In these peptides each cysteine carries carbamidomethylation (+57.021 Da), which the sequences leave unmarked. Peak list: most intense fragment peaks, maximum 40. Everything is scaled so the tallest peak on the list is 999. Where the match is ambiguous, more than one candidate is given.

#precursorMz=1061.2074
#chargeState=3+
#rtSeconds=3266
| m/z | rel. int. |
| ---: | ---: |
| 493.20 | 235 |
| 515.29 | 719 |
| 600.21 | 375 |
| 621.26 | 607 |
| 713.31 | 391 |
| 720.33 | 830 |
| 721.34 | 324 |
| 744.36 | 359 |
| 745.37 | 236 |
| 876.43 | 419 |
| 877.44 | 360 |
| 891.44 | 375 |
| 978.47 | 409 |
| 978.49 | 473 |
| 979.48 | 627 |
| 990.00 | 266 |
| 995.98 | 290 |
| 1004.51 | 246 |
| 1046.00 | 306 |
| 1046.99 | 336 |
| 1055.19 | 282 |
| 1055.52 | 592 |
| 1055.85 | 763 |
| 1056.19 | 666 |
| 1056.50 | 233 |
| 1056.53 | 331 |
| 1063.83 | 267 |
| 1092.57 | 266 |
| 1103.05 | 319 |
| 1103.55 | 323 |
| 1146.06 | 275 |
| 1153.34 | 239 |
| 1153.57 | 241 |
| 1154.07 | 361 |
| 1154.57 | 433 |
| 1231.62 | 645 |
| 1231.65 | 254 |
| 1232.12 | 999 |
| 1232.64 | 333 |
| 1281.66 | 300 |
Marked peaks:
b(4)	493.20
y(5)	515.29
b(5)	621.26
b(6)	720.33
b(6) M+1	721.34
y(7)	744.36
b(8)	876.43
y(8)	891.44
y(9)	978.49
b(18)(2+)	995.98
b(19)(2+)	1046.00
parent-18(3+)	1055.52
y(20)(2+)	1103.55
b(21)(2+)	1146.06
y(21)(2+)	1154.07
y(23)(2+)	1232.12
Rank 1: YSIEQVGVTVRFFGGSFDTLSFNDPATVK [0.90]
Calculated monoisotopic mass: 3180.5768 Da; Error: +7.4 ppm; Share of listed intensity explained: 46%; Cleavages seen: 11 of 28; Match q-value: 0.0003; Protein: Photosystem II CP47 reaction center protein (psbB, P14813); Location: 390-418; Measured neutral mass: 3180.600 Da

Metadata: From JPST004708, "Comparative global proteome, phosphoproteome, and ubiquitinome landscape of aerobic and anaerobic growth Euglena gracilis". The sample was taken from Euglena gracilis. Guanidine lysis, reduction/alkylation, methanol/chloroform precipitation, Trypsin/Lys-C digestion; K-epsilon-GG peptide immunoaffinity enrichment; nanoElute 2 LC with timsTOF HT, 60 min DDA, FragPipe search. Sample conditions: strain: NIES-48; material: cells; treatment: aerobic; medium: nitrogen-free modified Cramer-Myers medium pH 3.5; extract: K-epsilon-GG ubiquitin remnant peptide enrichment; method: timsTOF HT, 60 min gradient, DDA. Protease: trypsin. Fragments were measured at unit resolution, so match them within 0.5 m/z.